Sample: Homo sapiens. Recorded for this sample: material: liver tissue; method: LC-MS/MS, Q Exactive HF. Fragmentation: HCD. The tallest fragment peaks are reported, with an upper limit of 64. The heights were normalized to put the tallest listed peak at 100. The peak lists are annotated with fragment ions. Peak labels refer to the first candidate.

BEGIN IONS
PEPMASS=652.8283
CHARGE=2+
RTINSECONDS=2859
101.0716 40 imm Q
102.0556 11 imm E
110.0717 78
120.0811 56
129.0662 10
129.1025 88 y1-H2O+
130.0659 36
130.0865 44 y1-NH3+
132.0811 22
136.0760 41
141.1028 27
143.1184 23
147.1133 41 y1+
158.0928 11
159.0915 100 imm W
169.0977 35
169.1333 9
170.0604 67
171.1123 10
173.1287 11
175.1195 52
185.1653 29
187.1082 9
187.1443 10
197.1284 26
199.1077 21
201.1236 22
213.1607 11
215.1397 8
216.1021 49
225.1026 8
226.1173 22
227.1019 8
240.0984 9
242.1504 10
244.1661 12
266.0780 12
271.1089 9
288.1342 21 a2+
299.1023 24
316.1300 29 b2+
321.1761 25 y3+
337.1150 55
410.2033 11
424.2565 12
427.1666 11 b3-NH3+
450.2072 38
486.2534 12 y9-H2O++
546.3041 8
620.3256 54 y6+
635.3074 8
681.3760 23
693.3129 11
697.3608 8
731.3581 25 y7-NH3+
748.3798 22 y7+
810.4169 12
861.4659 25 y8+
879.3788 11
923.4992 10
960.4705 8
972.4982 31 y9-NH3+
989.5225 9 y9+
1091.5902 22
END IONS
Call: WEQLQGLESSK (0.99)
PTMs: none | Chemical formula: C57H89N15O20 | Calculated monoisotopic mass: 1303.6408 Da | Protein: GRIP1-associated protein 1 (GRIPAP1, Q4V328) | Observed mass: 1303.642 Da | Order not fixed by the main ion series: W1-E2, G6-E8